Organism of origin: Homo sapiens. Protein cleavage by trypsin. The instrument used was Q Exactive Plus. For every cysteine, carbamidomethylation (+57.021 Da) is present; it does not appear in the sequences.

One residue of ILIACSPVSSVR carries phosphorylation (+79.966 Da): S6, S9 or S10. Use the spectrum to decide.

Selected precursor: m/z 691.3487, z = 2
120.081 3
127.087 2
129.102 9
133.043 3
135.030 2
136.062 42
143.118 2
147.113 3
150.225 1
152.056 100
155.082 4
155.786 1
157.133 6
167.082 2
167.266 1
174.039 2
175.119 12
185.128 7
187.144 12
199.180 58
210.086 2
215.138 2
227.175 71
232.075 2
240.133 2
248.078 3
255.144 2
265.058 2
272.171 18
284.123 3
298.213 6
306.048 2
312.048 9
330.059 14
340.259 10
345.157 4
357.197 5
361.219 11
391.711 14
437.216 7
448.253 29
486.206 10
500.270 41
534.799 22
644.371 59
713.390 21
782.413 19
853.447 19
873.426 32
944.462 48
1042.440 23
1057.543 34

The modified site is S6, giving ILIACS(+79.97)PVSSVR. y4 at 448.253 and y6 at 644.371 will fit S6 but will not fit S9. y3 at 361.219, y4 at 448.253 and y6 at 644.371 will fit S6 but will not fit S10.

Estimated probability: 99%
Fragment ions:
| m/z | ion |
|---|---|
| 227.175 | b2 |
| 644.371 | y6 |
| 199.180 | a2 |
| 944.462 | y9-H3PO4 |
| 1057.543 | y10-H3PO4 |
| 873.426 | y8-H3PO4 |
| 448.253 | y4 |
| 1042.440 | y9 |
| 713.390 | y7-H3PO4 |
| 175.119 | y1 |
| 361.219 | y3 |
| 340.259 | b3 |
| 486.206 | y8^2 |
| 185.128 | int(IA) |
| 437.216 | y8-H3PO4^2 |
| 298.213 | int(LIA) |
| 157.133 | int(IA-CO) |
| 357.197 | y7-H3PO4^2 |
| 345.157 | int(IAC) |
| 133.043 | imm C(cam) |
| 265.058 | int(S(+79.97)P) |
| 232.075 | int(AC) |